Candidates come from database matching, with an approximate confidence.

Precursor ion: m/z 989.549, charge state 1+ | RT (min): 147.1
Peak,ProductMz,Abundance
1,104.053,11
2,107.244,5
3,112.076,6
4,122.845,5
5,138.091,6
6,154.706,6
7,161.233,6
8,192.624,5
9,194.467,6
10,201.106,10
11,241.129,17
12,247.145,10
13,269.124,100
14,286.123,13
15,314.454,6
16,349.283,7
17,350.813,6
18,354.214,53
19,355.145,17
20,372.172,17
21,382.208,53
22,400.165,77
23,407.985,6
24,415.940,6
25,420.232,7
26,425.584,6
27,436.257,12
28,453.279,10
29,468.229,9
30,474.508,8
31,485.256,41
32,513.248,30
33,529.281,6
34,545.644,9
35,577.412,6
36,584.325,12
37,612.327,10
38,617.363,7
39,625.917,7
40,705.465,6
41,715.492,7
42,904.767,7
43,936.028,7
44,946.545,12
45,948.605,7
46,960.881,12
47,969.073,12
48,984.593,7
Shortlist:
* MPGNIVFVL (prob. 0.95)
Modifications: none
Molecular formula: C47H76N10O11S
Calculated monoisotopic mass: 988.5416 Da
Share of listed intensity explained: 53%
Bonds covered: 4 of 8
From protein: Neutrophil cytosol factor 2 (NCF2, P19878)
Position in protein: 262-270
Protein's organism: Homo sapiens
Stretches of unproven order: M1-G3, F7-L9
Interpreted peaks:
mz,ion
104.05,Imm-M
201.11,a2
269.12,internal PGN
286.12,b3
372.17,a4
382.21,internal PGNI
400.17,b4
485.26,a5
513.25,b5
584.33,a6
612.33,b6

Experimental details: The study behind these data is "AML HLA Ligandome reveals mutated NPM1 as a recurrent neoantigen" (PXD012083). Organism of origin: Homo sapiens. Recorded for this sample: material: peripheral blood mononuclear cells; clinical group: acute myeloid leukemia; extract: HLA-bound peptides (immunoprecipitation). Measurement was carried out with no protease digestion. Fragmentation | HCD.